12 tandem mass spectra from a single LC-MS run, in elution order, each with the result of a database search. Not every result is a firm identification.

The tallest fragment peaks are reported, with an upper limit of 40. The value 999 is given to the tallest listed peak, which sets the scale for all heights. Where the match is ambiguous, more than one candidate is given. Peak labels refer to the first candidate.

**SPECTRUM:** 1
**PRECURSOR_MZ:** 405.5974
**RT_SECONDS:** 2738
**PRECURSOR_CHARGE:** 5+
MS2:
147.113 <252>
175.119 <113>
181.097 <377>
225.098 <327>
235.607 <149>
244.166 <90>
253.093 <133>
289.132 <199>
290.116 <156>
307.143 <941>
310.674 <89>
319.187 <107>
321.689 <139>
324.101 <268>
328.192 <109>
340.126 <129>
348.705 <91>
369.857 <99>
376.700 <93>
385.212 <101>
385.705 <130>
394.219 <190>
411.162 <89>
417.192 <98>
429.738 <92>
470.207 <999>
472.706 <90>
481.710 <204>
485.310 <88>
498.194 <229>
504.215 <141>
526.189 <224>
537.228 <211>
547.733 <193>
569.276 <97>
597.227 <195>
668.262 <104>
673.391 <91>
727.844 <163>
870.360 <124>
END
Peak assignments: y1 147.113, SH internal 225.098, y3++ 235.607, HD internal 253.093, y2-H2O 289.132, y2-NH3 290.116, y2 307.143, YC[Carbamidomethyl] internal 324.101, b6-H2O++ 328.192, SHD internal 340.126, b7-H2O++ 385.212, b7-NH3++ 385.705, b7++ 394.219, ASHD internal 411.162, b8++ 429.738, y3 470.207, b4 485.310, y8++ 504.215, y9++ 547.733, y4 569.276, b6 673.391, b14++ 727.844, y7 870.360
Peptide matches:
1) KKLDSTNAASHDGEVYC[Carbamidomethyl]K with an M+1 precursor | confident
Share of listed intensity explained: 67%
Observed mass: 2022.951 Da (M+1 peak)

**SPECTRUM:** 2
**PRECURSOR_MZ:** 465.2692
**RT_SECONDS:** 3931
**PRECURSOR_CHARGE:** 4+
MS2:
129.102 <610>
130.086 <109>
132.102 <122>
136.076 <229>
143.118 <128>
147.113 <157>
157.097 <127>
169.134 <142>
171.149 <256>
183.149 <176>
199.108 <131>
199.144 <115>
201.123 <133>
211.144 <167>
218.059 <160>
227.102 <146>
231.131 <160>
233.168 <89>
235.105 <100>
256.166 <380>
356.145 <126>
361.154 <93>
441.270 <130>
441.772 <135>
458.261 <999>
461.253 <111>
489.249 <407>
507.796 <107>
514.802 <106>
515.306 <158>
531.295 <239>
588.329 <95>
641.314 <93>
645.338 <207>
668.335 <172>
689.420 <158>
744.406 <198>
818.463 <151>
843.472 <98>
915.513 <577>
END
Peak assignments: y1-H2O 129.102, y1-NH3 130.086, y1 147.113, VG internal 157.097, VV-CO internal 171.149, b2-NH3 199.108, VV internal 199.144, PE internal 227.102, VGV internal 256.166, PEE internal 356.145, SC[Carbamidomethyl]I internal 361.154, y8++ 458.261, a4 461.253, b4 489.249, y9++ 507.796, PEETAL internal 641.314, b6 645.338, y6 689.420, b7 744.406, y7 818.463, b8 843.472, y8 915.513
Peptide matches:
1) KSC[Carbamidomethyl]IVGVVVPEETALKK with an M+1 precursor | confident
Share of listed intensity explained: 67%
Source protein: Long-chain-fatty-acid--CoA ligase (NEMVEDRAFT_v1g239941, A7RQC0)
Observed mass: 1857.048 Da (M+1 peak)

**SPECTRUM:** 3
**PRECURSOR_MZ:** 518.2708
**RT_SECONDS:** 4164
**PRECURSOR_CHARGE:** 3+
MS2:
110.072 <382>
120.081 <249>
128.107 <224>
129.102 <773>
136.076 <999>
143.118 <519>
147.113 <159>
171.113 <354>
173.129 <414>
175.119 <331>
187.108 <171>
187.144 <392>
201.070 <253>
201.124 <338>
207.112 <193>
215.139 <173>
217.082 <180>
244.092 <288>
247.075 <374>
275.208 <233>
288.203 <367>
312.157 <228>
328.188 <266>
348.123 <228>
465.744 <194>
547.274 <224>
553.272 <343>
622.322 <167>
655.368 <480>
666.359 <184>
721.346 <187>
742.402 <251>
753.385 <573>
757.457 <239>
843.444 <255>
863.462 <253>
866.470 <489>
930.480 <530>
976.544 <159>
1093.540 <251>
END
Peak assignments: y1-H2O 129.102, y1 147.113, a2 173.129, y3-NH3++ 187.108, b2 201.124, y2 275.208, y5 622.322, y7 863.462, y8 976.544
Peptide matches:
1) VTDQMLLQTMDKK with an M+2 precursor | probable
Share of listed intensity explained: 21%
Source protein: Uncharacterized protein (NEMVEDRAFT_v1g91061, A7RRW9)
Observed mass: 1551.791 Da (M+2 peak)

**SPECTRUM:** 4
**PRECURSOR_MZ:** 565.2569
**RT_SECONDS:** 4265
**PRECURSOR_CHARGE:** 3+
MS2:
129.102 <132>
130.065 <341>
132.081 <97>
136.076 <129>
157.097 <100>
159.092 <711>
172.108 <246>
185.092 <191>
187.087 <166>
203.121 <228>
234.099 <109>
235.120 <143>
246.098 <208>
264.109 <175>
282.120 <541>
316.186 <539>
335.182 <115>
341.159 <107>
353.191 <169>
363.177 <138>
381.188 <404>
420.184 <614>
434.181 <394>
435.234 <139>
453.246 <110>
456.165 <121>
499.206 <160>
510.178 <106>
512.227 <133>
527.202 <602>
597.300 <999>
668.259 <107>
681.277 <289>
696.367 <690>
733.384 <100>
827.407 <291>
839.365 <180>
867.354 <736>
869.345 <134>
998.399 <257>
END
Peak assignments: VG-CO internal 129.102, VG internal 157.097, imm W 159.092, PS internal 185.092, HP internal 235.120, GSH-H2O internal 264.109, GSH internal 282.120, y3 316.186, PGW internal 341.159, HAPG internal 363.177, VGSH internal 381.188, b8++ 434.181, y4-H2O 435.234, y4 453.246, b4 456.165, a5 499.206, b5 527.202, y6 597.300, b7 681.277, y7 696.367, y8 827.407, a8 839.365, b8 867.354, b9 998.399
Peptide matches:
1) C[Carbamidomethyl]GTHAPGWMVGSHPSL | confident
Share of listed intensity explained: 73%
Observed mass: 1692.749 Da

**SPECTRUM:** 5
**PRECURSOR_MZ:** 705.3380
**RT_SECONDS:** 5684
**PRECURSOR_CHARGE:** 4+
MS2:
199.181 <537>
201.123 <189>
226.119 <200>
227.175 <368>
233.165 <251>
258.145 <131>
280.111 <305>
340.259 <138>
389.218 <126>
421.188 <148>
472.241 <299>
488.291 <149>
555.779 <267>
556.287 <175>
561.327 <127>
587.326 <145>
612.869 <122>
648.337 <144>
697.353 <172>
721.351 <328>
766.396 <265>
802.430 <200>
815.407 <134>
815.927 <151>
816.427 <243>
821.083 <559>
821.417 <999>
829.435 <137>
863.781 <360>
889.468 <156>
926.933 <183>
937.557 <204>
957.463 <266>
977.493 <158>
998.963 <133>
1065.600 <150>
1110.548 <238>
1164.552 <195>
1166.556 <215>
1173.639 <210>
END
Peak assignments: y2-H2O 258.145, a2 280.111, b3 421.188, y5 561.327, y6 721.351, b18++ 998.963, y11 1164.552
Peptide matches:
1) C[Carbamidomethyl]FLIHSGVEEFPHVSEAGVC[Carbamidomethyl]TALEK with an M+2 precursor | possible
Observed mass: 2817.323 Da (M+2 peak)

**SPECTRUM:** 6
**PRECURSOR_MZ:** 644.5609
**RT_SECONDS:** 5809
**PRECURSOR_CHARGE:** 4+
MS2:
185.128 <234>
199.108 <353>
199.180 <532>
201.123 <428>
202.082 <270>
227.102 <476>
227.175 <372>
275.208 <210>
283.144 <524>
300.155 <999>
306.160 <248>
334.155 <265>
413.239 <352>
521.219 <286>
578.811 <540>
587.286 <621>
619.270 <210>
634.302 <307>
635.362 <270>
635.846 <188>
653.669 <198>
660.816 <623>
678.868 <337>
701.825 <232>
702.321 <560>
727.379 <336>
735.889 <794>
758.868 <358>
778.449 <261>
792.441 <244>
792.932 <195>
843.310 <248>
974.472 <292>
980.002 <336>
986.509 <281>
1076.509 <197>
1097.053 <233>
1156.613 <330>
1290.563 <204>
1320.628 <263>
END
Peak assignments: y2 275.208, a2 283.144, y10++ 578.811, y12++ 678.868, y13-NH3++ 727.379, y13++ 735.889, y8 986.509, y10 1156.613
Peptide matches:
1) FYDSN[Deamidated]TDFINSIGLSHEMNLKK with an M+1 precursor | possible
2) FYDSNTDFINSIGLSHEMNLKK with an M+2 precursor | unlikely
3) FYDSNTDFIN[Deamidated]SIGLSHEMNLKK with an M+1 precursor | unlikely
The 1 Da shift has two readings: isotope or deamidation.
Source protein: Eukaryotic translation initiation factor 3 subunit M (v1g192238, A7SPX9)
Observed mass: 2574.214 Da (M+1 peak)

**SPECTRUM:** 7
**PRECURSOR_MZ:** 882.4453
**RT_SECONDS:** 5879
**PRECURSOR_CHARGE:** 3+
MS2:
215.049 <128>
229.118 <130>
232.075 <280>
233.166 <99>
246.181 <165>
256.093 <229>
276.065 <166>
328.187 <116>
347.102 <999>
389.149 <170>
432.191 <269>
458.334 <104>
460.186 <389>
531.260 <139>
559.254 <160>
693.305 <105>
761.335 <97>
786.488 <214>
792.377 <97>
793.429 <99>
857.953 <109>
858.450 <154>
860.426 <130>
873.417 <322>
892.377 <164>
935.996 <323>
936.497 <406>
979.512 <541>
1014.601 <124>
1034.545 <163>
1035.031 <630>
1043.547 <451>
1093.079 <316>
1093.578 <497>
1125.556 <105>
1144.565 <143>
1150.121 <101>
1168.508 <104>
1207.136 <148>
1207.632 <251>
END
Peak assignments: DL internal 229.118, b2 232.075, y2 246.181, C[Carbamidomethyl]D internal 276.065, DLV internal 328.187, b3 347.102, C[Carbamidomethyl]DL internal 389.149, a4 432.191, y4 458.334, b4 460.186, a5 531.260, b5 559.254, y7 786.488, y15++ 793.429, y16++ 857.953, y16++ isotope 858.450, y18++ 935.996, y18++ isotope 936.497, y19++ 979.512, y9 1014.601, y20-H2O++ 1034.545, y20-NH3++ 1035.031, y20++ 1043.547, y21++ 1093.079, y21++ isotope 1093.578, y23++ 1207.136, y23++ isotope 1207.632
Peptide matches:
1) AC[Carbamidomethyl]DLVQSGVEQGASLDLDGRDIVVK with an M+1 precursor | confident
Share of listed intensity explained: 80%
Source protein: methylmalonate-semialdehyde dehydrogenase (CoA acylating) (NEMVEDRAFT_v1g177644, A7RGP1)
Observed mass: 2644.314 Da (M+1 peak)

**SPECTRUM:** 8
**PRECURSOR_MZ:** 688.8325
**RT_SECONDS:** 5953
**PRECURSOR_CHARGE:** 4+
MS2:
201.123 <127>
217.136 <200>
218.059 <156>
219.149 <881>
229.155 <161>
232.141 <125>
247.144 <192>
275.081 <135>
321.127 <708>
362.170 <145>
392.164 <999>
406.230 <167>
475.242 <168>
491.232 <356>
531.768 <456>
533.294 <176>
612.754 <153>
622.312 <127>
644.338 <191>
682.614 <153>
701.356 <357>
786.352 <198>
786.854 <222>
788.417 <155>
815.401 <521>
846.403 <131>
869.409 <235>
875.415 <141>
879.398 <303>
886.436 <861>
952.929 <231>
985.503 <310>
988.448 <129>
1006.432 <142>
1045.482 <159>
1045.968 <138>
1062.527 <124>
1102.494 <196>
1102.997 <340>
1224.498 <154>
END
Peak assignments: a2 219.149, b2 247.144, b3 362.170, y4 406.230, y14++ 786.352, y14++ isotope 786.854, y8 788.417, y15++ 879.398, y16++ 952.929, y17++ 988.448, y18++ 1045.482, y19++ 1102.494, y19++ isotope 1102.997
Peptide matches:
1) FVDAINNAFWEDMDRHPAVDTASK with an M+3 precursor | likely
2) FVDAINN[Deamidated]AFWEDMDRHPAVDTASK with an M+2 precursor | unlikely
3) FVDAIN[Deamidated]NAFWEDMDRHPAVDTASK with an M+2 precursor | unlikely
The 1 Da shift has two readings: isotope or deamidation.
Source protein: Ubiquinone biosynthesis monooxygenase COQ6, mitochondrial (NEMVEDRAFT_v1g182839, A7RWT5)
Observed mass: 2751.301 Da (M+3 peak)

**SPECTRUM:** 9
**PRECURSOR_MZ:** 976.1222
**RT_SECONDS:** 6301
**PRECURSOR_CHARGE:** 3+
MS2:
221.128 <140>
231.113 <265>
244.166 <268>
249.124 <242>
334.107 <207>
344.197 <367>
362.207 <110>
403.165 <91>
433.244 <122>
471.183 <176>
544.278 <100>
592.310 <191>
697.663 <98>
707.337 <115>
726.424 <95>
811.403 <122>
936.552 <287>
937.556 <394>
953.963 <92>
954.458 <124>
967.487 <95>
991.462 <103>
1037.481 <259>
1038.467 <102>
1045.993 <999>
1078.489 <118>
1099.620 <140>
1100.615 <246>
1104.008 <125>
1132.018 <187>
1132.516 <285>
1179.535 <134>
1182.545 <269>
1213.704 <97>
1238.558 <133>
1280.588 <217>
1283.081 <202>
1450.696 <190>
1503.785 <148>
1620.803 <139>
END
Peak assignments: a2 221.128, b2-H2O 231.113, y2 244.166, b2 249.124, b3-H2O 344.197, b3 362.207, b4 433.244, PSNGD internal 471.183, b5-H2O 544.278, y5 592.310, y6 707.337, y8 991.462, y20-NH3++ 1037.481, y20++ 1045.993, y9 1078.489, y22++ 1132.018, y22++ isotope 1132.516, y10 1179.535, y23++ 1182.545, y24-NH3++ 1238.558, y11 1280.588, y13 1450.696, y15 1620.803
Peptide matches:
1) FTIAETGDPSNGDGLGLTTSHFDFSNPK with an M+1 precursor | confident
Share of listed intensity explained: 66%
Source protein: Fibronectin type-III domain-containing protein (NEMVEDRAFT_v1g245242, A7SH50)
Observed mass: 2925.345 Da (M+1 peak)

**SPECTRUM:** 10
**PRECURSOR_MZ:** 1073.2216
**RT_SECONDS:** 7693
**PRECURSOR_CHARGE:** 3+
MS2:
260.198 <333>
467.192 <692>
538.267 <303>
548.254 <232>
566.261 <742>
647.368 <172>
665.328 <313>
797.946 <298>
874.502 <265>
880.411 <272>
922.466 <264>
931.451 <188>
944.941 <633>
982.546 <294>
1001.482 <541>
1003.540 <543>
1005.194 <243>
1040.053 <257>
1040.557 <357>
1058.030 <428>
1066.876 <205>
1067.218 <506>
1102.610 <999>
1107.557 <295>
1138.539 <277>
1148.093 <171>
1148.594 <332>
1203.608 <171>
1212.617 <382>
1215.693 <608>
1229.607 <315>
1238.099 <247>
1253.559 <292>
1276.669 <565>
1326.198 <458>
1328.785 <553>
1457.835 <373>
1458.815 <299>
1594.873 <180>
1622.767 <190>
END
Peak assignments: y2 260.198, b4 467.192, a5 538.267, b5-H2O 548.254, b5 566.261, y6 647.368, b6 665.328, y14++ 797.946, y8 874.502, b16++ 880.411, b8 922.466, b17++ 944.941, y18++ 982.546, b18++ 1001.482, y9 1003.540, y19++ 1040.053, y19++ isotope 1040.557, b19++ 1058.030, prec-H2O+++ 1066.876, prec-NH3+++ 1067.218, y10 1102.610, b20++ 1107.557, b10 1138.539, y21++ 1148.093, y21++ isotope 1148.594, y22-H2O++ 1203.608, y22++ 1212.617, y11 1215.693, b11 1253.559, y23++ 1276.669, y24++ 1326.198, y12 1328.785, y13 1457.835, y14 1594.873, b15 1622.767
Peptide matches:
1) GFFDVVKETDDIAGQHELIVENLNSSVLK with an M+1 precursor | confident
Share of listed intensity explained: 91%
Source protein: Uncharacterized protein (NEMVEDRAFT_v1g160673, A7RMS6)
Observed mass: 3216.643 Da (M+1 peak)

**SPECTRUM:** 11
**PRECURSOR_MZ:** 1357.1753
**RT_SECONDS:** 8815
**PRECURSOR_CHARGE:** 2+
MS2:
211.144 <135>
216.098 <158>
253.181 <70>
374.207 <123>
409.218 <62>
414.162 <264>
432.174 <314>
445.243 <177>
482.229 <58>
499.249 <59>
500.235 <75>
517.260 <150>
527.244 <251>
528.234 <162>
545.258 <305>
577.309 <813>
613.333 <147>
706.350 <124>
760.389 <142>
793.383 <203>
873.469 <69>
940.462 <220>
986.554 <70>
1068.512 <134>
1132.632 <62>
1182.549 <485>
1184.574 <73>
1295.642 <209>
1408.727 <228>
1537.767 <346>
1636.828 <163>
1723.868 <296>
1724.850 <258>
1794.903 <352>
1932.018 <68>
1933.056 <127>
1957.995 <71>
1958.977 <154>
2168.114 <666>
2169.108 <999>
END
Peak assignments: IP internal 211.144, TN internal 216.098, PLY internal 374.207, y3 409.218, b4-H2O 414.162, b4 432.174, PLYA internal 445.243, a5 517.260, b5-H2O 527.244, b5-NH3 528.234, b5 545.258, y5 577.309, y6 706.350, y13-H2O++ 760.389, y7 793.383, y8 940.462, y9 1068.512, y10 1182.549, y11 1295.642, y12 1408.727, y13 1537.767, y14 1636.828, y15 1723.868, y16 1794.903, y19 2168.114, y19 isotope 2169.108
Peptide matches:
1) ESTNIPLYASVELINQFSEPASFR with an M+1 precursor | confident
Share of listed intensity explained: 85%
Source protein: HP domain-containing protein (NEMVEDRAFT_v1g203827, A7RY13)
Observed mass: 2712.336 Da (M+1 peak)

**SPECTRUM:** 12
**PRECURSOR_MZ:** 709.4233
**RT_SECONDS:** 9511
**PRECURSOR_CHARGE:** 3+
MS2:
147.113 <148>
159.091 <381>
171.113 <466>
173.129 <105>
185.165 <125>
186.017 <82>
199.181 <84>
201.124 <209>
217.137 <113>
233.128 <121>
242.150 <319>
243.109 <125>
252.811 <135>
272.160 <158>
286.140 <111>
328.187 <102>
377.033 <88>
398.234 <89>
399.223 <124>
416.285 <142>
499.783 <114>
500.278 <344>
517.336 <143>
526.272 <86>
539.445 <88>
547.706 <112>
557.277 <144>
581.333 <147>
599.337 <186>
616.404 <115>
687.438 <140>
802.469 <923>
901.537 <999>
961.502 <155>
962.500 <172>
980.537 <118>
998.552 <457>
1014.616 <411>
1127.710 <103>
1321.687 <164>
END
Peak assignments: y1 147.113, b2 171.113, TV-CO internal 173.129, TV internal 201.124, AVT internal 272.160, VDA internal 286.140, IVD internal 328.187, b4 399.223, y4 416.285, b5 500.278, y5 517.336, b6-H2O 581.333, b6 599.337, y6 616.404, y7 687.438, y8 802.469, y9 901.537, b10-H2O 980.537, b10 998.552, y10 1014.616, y11 1127.710
Peptide matches:
1) VALDTVITNALIVDAVTGIVK with an M+1 precursor | confident
Share of listed intensity explained: 68%
Source protein: Urease (NEMVEDRAFT_v1g98292, A7RYZ6)
Observed mass: 2125.248 Da (M+1 peak)

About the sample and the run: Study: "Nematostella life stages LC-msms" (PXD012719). The sample was sourced from Nematostella vectensis. The protease used was trypsin. Fragmentation by HCD; spectra measured on Q Exactive.